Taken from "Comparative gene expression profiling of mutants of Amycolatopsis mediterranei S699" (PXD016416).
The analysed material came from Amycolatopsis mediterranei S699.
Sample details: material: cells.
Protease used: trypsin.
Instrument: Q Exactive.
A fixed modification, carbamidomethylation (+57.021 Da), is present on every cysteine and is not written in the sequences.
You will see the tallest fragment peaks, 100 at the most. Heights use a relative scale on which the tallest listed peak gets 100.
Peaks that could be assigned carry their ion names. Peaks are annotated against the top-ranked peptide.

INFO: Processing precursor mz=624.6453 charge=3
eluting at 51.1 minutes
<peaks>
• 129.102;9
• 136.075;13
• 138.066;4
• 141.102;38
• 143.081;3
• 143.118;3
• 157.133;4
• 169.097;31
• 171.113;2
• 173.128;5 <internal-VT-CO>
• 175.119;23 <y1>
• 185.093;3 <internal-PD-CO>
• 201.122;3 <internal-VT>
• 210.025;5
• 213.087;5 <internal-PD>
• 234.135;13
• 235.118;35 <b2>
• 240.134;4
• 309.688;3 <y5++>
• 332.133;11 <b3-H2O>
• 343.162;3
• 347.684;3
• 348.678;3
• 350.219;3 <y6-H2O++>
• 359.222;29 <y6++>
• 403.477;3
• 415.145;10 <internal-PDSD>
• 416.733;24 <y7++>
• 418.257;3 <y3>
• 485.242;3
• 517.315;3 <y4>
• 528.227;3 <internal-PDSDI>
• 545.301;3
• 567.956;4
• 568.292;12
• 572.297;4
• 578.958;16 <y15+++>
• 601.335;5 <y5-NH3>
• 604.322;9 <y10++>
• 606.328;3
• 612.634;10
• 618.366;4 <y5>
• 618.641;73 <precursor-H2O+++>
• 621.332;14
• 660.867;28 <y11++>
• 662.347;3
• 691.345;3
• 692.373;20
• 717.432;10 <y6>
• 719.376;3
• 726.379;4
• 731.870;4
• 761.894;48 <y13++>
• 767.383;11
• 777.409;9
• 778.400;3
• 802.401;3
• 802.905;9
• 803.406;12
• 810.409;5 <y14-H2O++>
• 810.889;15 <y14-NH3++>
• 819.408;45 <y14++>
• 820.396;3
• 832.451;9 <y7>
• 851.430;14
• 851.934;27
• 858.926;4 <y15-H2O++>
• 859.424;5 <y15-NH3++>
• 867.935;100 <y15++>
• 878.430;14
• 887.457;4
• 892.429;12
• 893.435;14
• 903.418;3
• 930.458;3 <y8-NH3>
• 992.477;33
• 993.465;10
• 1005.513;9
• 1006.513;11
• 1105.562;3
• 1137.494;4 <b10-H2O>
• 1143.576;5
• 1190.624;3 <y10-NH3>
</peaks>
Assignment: HPDSDIFLDDVTVSRR
ID confidence: almost certain, 99%
Formula: C80H126N24O28
Theoretical neutral mass: 1870.9173 Da
Mass error: -1.7 ppm
Bonds covered: 11 of 15
Protein match: FHA domain-containing protein (RAM_25405, A0A9R0UA78)
Position in protein: 78-93
Organism: Amycolatopsis mediterranei
Order taken from the database: S4-D5, F7-D9, S14-R15